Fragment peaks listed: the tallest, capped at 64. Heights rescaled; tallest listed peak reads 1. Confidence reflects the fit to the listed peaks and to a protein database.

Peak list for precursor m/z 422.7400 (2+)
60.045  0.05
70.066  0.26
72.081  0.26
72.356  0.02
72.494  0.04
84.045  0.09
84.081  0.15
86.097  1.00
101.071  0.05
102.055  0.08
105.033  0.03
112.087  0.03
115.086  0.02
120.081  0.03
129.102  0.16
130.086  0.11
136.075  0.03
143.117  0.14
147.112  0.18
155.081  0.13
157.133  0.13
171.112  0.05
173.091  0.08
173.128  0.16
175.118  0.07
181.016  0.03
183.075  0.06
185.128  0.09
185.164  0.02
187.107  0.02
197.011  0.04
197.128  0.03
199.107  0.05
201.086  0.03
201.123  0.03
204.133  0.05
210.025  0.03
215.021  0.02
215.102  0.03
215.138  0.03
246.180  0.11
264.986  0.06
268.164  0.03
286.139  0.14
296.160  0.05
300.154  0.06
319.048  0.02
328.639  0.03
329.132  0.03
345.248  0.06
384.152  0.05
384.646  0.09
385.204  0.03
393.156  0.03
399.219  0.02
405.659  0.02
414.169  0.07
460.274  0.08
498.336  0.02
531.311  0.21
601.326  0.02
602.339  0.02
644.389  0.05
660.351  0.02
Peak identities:
86.097  Imm-L/I
72.081  Imm-V
531.311  y(5)
147.112  y(1)
129.102  y(1)-18
84.081  Imm-K-17
286.139  ADV internal
157.133  AL-28 internal
130.086  y(1)-17
246.180  y(2)
185.128  AL internal
84.045  Imm-E-18
173.091  a(2)
102.055  a(1)
460.274  y(4)
345.248  y(3)
183.075  b(2)-18
300.154  LAD internal
644.389  y(6)
296.160  b(3)-18
215.102  DV internal
201.086  b(2)
385.204  b(4)
187.107  DV-28 internal
399.219  LADV internal
Hits:
* EALADVVK	0.99
Modifications: none; Formula: C37H65N9O13; Theoretical neutral mass: 843.4702 Da; Precursor error: -5.6 ppm; Share of listed intensity explained: 62%; Backbone bonds with an ion: 6 of 7; From protein: Penicillin-binding protein 2 (mrdA, A0A0K2G8K4); Taxon: Nitrospira moscoviensis; Residues whose order the peaks leave open: E1-A2

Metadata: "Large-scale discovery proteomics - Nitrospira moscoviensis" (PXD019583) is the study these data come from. Material from Nitrospira moscoviensis was analysed. Sample conditions: run type: fraction series; strain: M-1; genome: NZ_CP011801.1; material: cells; medium: NOB mineral salts medium with nitrite; setting: membrane bioreactor, steady state; extract: soluble protein fraction, high pH reversed-phase fractionated; fraction: high pH fraction 2. Peptides were generated by digestion with trypsin. For these measurements the instrument was Q Exactive.